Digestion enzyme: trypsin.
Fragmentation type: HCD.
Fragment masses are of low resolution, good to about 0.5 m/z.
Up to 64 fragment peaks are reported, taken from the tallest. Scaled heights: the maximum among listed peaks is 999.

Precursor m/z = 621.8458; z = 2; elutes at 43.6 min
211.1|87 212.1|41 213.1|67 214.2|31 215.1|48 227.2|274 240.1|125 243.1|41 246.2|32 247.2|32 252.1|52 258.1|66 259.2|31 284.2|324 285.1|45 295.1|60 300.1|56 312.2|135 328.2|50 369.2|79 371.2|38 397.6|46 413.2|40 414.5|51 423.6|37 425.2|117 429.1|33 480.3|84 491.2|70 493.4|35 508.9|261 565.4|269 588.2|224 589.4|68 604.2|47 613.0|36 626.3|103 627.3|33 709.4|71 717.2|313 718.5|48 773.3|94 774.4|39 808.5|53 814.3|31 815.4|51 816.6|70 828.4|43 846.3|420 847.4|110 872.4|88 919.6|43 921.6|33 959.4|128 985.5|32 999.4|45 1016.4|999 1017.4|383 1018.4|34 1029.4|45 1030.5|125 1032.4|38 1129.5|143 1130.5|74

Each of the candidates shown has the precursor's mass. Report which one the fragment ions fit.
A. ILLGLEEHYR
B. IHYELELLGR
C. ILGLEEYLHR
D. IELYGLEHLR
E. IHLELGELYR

C = ILGLEEYLHR. The number of matched b and y ions is 9 for A, 4 for B, 15 for C, 4 for D and 3 for E.

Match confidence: very strong
Fragment assignments:
227.2 b2+
284.2 b3+
295.1 y2-NH3+
312.2 y2+
369.2 a4+
423.6 y6++
425.2 y3+
480.3 y7++
508.9 y8++
565.4 y9++
588.2 y4+
589.4 y4+ isotope
717.2 y5+
828.4 y6-H2O+
846.3 y6+
847.4 y6+ isotope
959.4 y7+
999.4 y8-NH3+
1016.4 y8+
1017.4 y8+ isotope
1129.5 y9+
1130.5 y9+ isotope